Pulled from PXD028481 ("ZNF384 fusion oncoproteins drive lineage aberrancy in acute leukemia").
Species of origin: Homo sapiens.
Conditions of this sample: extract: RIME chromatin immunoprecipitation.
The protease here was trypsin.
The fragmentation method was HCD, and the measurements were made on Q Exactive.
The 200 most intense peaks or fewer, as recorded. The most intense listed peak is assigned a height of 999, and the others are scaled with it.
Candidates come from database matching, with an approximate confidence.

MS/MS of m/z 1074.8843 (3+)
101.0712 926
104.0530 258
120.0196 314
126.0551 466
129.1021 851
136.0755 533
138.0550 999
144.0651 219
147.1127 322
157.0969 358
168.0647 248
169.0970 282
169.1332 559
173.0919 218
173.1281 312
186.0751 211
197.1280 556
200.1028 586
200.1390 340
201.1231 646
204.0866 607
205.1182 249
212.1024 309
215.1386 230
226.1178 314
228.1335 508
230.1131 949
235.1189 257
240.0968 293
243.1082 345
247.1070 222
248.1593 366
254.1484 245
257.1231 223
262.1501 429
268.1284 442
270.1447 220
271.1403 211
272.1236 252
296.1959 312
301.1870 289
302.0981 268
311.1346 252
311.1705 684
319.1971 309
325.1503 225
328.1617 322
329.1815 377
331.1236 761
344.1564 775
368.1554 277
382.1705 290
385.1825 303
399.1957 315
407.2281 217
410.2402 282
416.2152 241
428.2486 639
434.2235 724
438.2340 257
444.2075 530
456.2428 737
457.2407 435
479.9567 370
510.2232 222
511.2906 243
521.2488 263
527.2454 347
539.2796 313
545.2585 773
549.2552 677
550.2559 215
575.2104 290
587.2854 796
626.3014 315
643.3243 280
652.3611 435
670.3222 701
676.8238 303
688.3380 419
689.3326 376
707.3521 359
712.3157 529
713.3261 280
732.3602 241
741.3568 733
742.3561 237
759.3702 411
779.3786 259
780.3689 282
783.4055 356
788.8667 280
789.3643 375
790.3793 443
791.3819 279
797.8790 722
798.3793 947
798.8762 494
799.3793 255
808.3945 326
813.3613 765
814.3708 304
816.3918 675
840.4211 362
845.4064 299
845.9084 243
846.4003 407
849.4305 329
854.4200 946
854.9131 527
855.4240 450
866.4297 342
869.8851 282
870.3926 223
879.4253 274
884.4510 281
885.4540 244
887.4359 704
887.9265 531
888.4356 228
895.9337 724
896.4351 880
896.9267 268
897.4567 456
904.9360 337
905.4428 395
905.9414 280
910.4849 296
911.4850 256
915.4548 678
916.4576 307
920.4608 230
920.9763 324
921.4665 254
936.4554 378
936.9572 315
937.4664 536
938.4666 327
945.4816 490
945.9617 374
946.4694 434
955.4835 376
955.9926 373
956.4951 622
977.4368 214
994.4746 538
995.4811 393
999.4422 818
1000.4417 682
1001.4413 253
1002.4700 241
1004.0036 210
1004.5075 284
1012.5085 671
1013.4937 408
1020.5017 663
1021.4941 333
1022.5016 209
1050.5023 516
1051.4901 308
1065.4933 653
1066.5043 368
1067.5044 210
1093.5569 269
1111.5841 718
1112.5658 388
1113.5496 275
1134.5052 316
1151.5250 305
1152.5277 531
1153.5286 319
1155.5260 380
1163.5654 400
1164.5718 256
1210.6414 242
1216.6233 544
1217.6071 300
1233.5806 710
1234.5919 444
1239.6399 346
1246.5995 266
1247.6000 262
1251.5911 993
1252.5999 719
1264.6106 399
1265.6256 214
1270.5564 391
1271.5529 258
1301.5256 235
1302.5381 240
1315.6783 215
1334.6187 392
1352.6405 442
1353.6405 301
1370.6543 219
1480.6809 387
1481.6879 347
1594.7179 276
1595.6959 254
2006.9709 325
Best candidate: SDQLTPHSQASVTQNITVVPVPSTGLMTAGVS [90%]
Theoretical neutral mass: 3221.6238 Da
Share of listed intensity explained: 36%
Backbone bonds with an ion: 15 of 31
Species: Homo sapiens
Stretches of unproven order: S1-Q3, P6-A10, Q14-N15, P20-V21, P22-M27, T28-G30, V31-S32
Interpreted peaks: 205.1182 is y2 +VS, 434.2235 is y5 +TAG, 1020.5017 is y11, 1216.6233 is y13 +PV, 1315.6783 is y14 +V, 331.1236 is b3 +SDQ, 444.2075 is b4 +L, 545.2585 is b5 +T, 1065.4933 is b10, 1152.5277 is b11 +S, 1251.5911 is b12 +V, 626.3014 is b12(2+), 1352.6405 is b13 +T, 676.8238 is b13(2+), 797.8790 is b15(2+) +QN, 854.4200 is b16(2+) +I, 904.9360 is b17(2+) +T, 1004.0036 is b19(2+) +VV, 416.2152 is y5-H2O, 527.2454 is b5-H2O, 977.4368 is b9-NH3, 1134.5052 is b11-H2O, 1233.5806 is b12-H2O, 1334.6187 is b13-H2O, 788.8667 is b15-H2O(2+), 789.3643 is b15-NH3(2+), 845.4064 is b16-H2O(2+), 895.9337 is b17-H2O(2+), 896.4351 is b17-NH3(2+), 945.9617 is b18-NH3(2+), 1093.5569 is b21-NH3(2+), 212.1024 is TAG-H2O internal, 228.1335 is AGV internal, 230.1131 is TAG internal, 296.1959 is VVP internal, 311.1705 is VTQ-H2O internal, 329.1815 is VTQ internal, 344.1564 is TQN internal, 428.2486 is NITV internal, 456.2428 is PSTGL internal, 457.2407 is TQNI internal, 521.2488 is PHSQA internal, 539.2796 is PVPSTG internal, 587.2854 is PSTGLM internal, 101.0712 is immonium Q, 104.0530 is immonium M, 798.3793 is b15(2+) 13C, 798.8762 is b15(2+) 13C2, 799.3793 is b15(2+) 13C3, 845.9084 is b16-H2O(2+) 13C, 905.4428 is b17(2+) 13C, 905.9414 is b17(2+) 13C2, 946.4694 is b18-NH3(2+) 13C, 1004.5075 is b19(2+) 13C, 1066.5043 is b10 13C, 1067.5044 is b10 13C2, 1153.5286 is b11 13C, 1234.5919 is b12-H2O 13C, 1252.5999 is b12 13C, 1353.6405 is b13 13C